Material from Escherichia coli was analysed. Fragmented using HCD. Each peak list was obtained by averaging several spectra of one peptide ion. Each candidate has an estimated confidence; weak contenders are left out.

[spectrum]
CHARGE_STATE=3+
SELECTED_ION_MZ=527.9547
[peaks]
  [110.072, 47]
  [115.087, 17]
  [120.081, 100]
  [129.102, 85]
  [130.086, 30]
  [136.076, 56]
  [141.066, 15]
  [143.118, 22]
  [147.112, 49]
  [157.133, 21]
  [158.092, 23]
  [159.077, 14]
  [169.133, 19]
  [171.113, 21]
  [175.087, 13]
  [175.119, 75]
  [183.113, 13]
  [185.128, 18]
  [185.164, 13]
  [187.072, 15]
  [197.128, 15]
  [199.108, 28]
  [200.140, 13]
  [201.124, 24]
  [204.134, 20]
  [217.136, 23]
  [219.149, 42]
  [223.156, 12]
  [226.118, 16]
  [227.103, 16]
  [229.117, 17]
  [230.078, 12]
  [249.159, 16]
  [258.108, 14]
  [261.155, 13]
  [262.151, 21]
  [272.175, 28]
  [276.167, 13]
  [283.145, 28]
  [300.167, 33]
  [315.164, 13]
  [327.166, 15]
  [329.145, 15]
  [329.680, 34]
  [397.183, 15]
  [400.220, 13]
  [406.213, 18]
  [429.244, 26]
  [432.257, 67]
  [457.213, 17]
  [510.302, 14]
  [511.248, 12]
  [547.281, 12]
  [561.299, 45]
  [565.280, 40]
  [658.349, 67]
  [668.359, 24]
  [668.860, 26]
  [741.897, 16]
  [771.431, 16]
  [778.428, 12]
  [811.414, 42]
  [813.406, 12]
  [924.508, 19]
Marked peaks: 175.12 [y1]; 262.15 [y2]; 432.26 [y4]; 561.30 [y5]; 658.35 [y6]; 329.68 [y6++]; 771.43 [y7]; 400.22 [y11+++]; 668.36 [y12++]; 741.90 [y13++]; 811.41 [b7]; 406.21 [b7++]; 924.51 [b8]; 158.09 [y1-NH3]; 219.15 [a2]; 110.07 [H immonium]; 120.08 [F immonium]; 668.86 [y12++ isotope]
Sequences that fit:
  VFHRVGDLPEGLSR: 99%
Mods: none; Elemental formula: C70H112N22O20; Explained intensity: 42%; Backbone bonds with an ion: 9 of 13; Taxon: Escherichia coli; Order not shown by the fragments: R4-D7, G11-L12